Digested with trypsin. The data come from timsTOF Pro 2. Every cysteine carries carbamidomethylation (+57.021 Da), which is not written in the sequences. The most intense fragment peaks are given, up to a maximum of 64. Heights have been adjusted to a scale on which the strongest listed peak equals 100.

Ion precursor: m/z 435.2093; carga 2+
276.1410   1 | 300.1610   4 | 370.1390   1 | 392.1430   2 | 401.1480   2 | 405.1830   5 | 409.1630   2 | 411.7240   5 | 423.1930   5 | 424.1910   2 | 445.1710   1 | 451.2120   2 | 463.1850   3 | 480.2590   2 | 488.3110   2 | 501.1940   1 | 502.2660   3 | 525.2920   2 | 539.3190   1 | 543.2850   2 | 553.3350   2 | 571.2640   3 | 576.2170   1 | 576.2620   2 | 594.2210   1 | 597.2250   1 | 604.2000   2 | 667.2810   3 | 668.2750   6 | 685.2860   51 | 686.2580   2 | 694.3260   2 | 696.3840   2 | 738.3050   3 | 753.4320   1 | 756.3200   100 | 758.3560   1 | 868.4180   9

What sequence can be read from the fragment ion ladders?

Precursor m/z 435.2093 at 2+ works out to 868.404 Da neutral mass.

y series, C-terminal residue first, counted from water plus a proton (19.018):
y 423.1930: +404.1752 = an unresolved gap
y 685.2860: +262.0930 = a gap that could be D + F, or M + M
y 756.3200: +71.0340 = A
Mass difference, last y ion to MH+: 113.09 = L/I

From a start of one proton (1.007), the b ions read from the N-terminal end:
b 300.1610: +299.1537 = a gap that could be L/I + W
b 576.2620: +276.1010 = a gap that could be E + F
What remains between the final b ion and the whole peptide (MH+, less water)? 275.14 = a gap that could be F + Q, or K + M(+15.99)

Joining the ladders at b 300.1610 and y 685.2860: 115.03 = D
Joining the ladders at b 300.1610 and y 423.1930: 147.06 = F
Joining the ladders at b 576.2620 and y 423.1930: 129.04 = E

What the steps support is LADFE(275.14 Da); they leave the rest open. I and L are not distinguished.

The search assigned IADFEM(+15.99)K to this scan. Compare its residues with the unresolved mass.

Gap 275.14 -> M(+15.99)K (275.130)
The peptide's calculated mass is 868.400 Da.

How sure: fairly high
Matched peaks:
300.1610	b3
392.1430	internal-DFE
405.1830	y3-H2O
423.1930	y3
463.1850	internal-ADFE
576.2620	b5
667.2810	y5-H2O
685.2860	y5
738.3050	y6-H2O
756.3200	y6